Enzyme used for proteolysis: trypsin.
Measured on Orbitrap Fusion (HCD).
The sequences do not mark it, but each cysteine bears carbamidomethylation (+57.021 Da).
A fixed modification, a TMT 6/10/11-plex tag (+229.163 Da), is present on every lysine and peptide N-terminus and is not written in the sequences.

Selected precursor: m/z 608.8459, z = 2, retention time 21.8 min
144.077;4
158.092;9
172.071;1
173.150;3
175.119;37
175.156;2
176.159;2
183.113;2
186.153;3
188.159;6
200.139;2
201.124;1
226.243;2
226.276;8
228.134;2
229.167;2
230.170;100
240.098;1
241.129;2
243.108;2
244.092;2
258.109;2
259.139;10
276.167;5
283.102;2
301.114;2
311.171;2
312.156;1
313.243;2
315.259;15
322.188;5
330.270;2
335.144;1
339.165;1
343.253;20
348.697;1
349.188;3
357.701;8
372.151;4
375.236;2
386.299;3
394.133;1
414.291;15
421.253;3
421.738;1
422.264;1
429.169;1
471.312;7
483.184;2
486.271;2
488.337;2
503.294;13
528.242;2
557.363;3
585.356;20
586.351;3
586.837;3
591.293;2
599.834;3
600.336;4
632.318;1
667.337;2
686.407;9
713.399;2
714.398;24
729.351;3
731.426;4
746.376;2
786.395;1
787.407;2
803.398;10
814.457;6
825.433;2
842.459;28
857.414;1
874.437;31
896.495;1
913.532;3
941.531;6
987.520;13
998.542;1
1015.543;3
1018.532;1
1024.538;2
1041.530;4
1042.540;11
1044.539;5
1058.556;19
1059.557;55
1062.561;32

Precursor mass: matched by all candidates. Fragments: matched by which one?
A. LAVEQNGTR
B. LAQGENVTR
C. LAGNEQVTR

Option C.

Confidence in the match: 0.99
Marked peaks: internal GN-CO (144.077); y1-NH3 (158.092); internal GN (172.071); y1 (175.119); internal VT-H2O (183.113); internal QV-CO (200.139); internal VT (201.124); internal QV (228.134); cleaved tag (230.170); internal EQ-H2O (240.098); internal AGN (243.108); internal NE (244.092); internal EQ (258.109); y2-NH3 (259.139); y2 (276.167); internal GNE-H2O (283.102); internal GNE (301.114); a1 (315.259); b1 (343.253); internal NEQ (372.151); y3 (375.236); a2 (386.299); b2 (414.291); internal GNEQ (429.169); b3 (471.312); y4-NH3 (486.271); y4 (503.294); a4 (557.363); b4 (585.356); precursor-H2O++ (599.834); precursor-NH3++ (600.336); a5 (686.407); b5 (714.398); y6-NH3 (729.351); y6 (746.376); y7 (803.398); a6 (814.457); b6-NH3 (825.433); b6 (842.459); y8-NH3 (857.414); y8 (874.437); a7 (913.532); b7 (941.531)